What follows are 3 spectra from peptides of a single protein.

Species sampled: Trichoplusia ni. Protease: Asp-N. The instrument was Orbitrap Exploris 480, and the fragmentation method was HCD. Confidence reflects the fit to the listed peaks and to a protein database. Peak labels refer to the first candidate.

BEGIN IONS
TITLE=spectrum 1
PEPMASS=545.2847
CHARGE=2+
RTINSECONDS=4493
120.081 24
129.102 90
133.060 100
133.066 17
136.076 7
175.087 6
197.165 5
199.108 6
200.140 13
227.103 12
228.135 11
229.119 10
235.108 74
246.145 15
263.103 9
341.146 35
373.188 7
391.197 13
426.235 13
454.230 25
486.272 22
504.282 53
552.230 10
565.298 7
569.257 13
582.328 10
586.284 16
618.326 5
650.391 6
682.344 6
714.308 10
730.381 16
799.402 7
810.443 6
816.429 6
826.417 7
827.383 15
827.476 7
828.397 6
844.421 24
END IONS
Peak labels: 133.060 is y1; 235.108 is a2; 504.282 is b4; 341.146 is int. PEN; 454.230 is int. LPEN; 844.421 is b7; 120.081 is imm(F); 486.272 is b4-H2O; 586.284 is y5; 730.381 is b6; 246.145 is y2; 569.257 is y5-NH3; 391.197 is b3; 227.103 is int. PE; 228.135 is y2-H2O; 229.119 is y2-NH3; 263.103 is b2; 826.417 is b7-H2O; 373.188 is b3-H2O; 682.344 is y6-NH3; 816.429 is a7; 199.108 is int. PE-CO; 810.443 is y7-NH3
Sequence: DFKLPENLN
Probability correct: 0.99

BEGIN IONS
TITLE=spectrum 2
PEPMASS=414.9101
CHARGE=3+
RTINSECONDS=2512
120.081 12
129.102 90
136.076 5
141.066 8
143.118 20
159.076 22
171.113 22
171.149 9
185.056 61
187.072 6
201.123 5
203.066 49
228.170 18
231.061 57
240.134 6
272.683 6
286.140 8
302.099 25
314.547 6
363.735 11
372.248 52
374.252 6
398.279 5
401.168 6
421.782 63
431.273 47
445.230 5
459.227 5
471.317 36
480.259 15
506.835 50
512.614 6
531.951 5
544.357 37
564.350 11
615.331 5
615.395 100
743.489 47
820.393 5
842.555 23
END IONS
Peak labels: 615.395 is y6; 421.782 is y8++; 231.061 is b2; 372.248 is y7++; 506.835 is y10++; 203.066 is a2; 431.273 is y4; 743.489 is y7; 544.357 is y5; 471.317 is y9++; 302.099 is b3; 842.555 is y8; 171.113 is int. AV; 159.076 is int. DA-CO; 143.118 is int. AV-CO; 228.170 is int. VK; 564.350 is y11++; 363.735 is y7-NH3++; 286.140 is int. DAV; 314.547 is y9+++; 401.168 is b4; 187.072 is int. DA; 272.683 is y5++; 374.252 is y3; 398.279 is int. AVVK
Sequence: DDAVVKAIGKRA
Probability correct: 0.99

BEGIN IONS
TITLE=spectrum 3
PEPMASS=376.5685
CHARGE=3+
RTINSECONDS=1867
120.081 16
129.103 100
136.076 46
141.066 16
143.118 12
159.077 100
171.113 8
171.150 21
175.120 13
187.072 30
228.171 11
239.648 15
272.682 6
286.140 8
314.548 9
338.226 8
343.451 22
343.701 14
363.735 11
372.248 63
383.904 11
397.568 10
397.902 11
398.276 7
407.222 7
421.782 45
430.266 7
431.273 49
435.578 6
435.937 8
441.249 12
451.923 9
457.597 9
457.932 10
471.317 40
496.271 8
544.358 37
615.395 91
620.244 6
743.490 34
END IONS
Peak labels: 159.077 is a2; 615.395 is y6; 372.248 is y7++; 431.273 is y4; 421.782 is y8++; 471.317 is y9++; 544.358 is y5; 743.490 is y7; 187.072 is b2; 143.118 is int. AV-CO; 228.171 is int. VK; 363.735 is y7-NH3++; 314.548 is y9+++; 171.113 is int. AV; 286.140 is b3; 338.226 is y10+++; 398.276 is int. AVVK; 272.682 is y5++
Sequence: DAVVKAIGKRA
Probability correct: 0.99

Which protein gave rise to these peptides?
Large ribosomal subunit protein eL6 (LOC113503104, A0A7E5WJ27).

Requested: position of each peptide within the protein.
DFKLPENLN (182-190), DDAVVKAIGKRA (235-246), DAVVKAIGKRA (236-246).

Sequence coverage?
The sequence coverage is 21 of 272 residues, equal to 8%.